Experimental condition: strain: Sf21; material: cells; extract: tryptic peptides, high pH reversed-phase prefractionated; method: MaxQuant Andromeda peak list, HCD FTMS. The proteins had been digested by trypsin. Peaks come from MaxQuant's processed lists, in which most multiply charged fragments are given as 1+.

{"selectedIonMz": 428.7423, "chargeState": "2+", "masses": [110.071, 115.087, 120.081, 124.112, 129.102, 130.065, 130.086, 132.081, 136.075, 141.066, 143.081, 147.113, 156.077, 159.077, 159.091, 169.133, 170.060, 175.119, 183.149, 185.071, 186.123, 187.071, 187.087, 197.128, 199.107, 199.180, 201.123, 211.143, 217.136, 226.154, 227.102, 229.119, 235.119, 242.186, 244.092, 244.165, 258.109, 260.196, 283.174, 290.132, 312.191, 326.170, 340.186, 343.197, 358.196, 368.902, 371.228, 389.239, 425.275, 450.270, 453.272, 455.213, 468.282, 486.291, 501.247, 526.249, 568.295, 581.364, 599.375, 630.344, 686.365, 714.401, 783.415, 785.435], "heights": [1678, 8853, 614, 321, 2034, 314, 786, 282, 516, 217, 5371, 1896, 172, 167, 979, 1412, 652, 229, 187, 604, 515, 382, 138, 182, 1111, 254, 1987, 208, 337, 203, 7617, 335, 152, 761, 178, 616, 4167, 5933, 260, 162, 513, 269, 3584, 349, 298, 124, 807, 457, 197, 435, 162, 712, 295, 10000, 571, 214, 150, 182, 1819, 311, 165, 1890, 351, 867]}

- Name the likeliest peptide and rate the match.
  1) AADIPEIK	0.99

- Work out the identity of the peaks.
  - 115.087: a2+
- 129.102: y1-H2O+
- 130.086: y1-NH3+
- 143.081: b2+
- 147.113: y1+
- 159.077: internal AD-CO
- 183.149: internal IP-CO
- 187.071: internal AD
- 199.107: internal PE-CO
- 201.123: internal DI-CO
- 211.143: internal IP
- 227.102: internal PE
- 229.119: internal DI
- 242.186: y2-H2O+
- 258.109: b3+
- 260.196: y2+
- 326.170: internal DIP
- 340.186: internal IPE
- 371.228: y3-H2O+
- 389.239: y3+
- 453.272: internal IPEI
- 455.213: internal DIPE
- 468.282: y4-H2O+
- 486.291: y4+
- 581.364: y5-H2O+
- 599.375: y5+
- 714.401: y6+
- 785.435: y7+